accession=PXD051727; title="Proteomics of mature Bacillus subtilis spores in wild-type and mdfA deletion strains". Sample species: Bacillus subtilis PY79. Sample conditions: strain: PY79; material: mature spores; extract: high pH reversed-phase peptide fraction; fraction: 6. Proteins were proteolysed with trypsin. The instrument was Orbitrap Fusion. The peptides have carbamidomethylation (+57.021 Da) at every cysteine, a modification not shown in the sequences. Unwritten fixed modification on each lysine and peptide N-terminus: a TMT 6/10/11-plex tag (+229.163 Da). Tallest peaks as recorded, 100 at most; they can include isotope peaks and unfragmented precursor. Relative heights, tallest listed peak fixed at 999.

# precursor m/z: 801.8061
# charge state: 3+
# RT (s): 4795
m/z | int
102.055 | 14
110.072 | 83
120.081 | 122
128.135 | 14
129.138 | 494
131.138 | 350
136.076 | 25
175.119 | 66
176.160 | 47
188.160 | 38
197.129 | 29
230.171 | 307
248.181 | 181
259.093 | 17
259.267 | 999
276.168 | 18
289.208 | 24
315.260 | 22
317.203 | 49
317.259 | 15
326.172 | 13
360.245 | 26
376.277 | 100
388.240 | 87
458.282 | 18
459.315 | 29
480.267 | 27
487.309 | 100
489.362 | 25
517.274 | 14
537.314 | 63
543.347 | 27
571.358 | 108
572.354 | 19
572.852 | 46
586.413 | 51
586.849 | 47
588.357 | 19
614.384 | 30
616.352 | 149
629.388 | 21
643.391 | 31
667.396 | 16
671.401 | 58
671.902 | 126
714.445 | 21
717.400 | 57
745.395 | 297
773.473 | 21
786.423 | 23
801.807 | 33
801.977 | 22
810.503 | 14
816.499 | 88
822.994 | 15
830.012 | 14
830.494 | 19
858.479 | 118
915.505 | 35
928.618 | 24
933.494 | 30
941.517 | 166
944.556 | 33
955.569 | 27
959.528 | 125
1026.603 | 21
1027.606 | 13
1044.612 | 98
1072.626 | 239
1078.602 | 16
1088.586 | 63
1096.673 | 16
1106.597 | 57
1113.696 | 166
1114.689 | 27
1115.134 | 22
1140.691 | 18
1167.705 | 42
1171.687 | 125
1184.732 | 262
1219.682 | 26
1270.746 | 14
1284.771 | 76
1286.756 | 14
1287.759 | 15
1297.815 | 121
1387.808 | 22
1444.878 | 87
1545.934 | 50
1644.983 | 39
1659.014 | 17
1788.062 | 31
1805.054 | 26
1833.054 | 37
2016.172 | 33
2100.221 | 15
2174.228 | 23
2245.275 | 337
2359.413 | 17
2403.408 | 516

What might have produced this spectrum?
SAVEELTFIAGQKPVVTR
ID confidence: 99%

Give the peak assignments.
ion	m/z
imm. E	102.055
imm. F	120.081
tag reporter	128.135
tag reporter	129.138
tag reporter	131.138
y1	175.119
cleaved tag	230.171
y2	276.168
a1	289.208
b1	317.203
a2	360.245
b2	388.240
a3	459.315
b3	487.309
int. GQK	543.347
y5	571.358
a4	588.357
int. AGQK	614.384
b4	616.352
a5	717.400
b5	745.395
y12 2+	773.473
p 3+	801.807
y13 2+	830.012
b6	858.479
y6	928.618
b7-H2O	941.517
b7	959.528
a8	1078.602
b8-H2O	1088.586
y8-NH3	1096.673
b8	1106.597
y8	1113.696
y9-NH3	1167.705
y9	1184.732
b9	1219.682
y10	1297.815
y11	1444.878
y12	1545.934
y13	1659.014
y14	1788.062
a13	1805.054
b13	1833.054
y16	2016.172
p	2403.408

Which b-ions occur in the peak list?
b1, b2, b3, b4, b5, b6, b7, b8, b9 and b13.

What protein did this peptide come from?
Large ribosomal subunit protein uL5 (rplE, P12877), residues 52 to 69.

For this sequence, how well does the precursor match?
That is an error of +1.1 ppm, since the calculated m/z is 801.8052.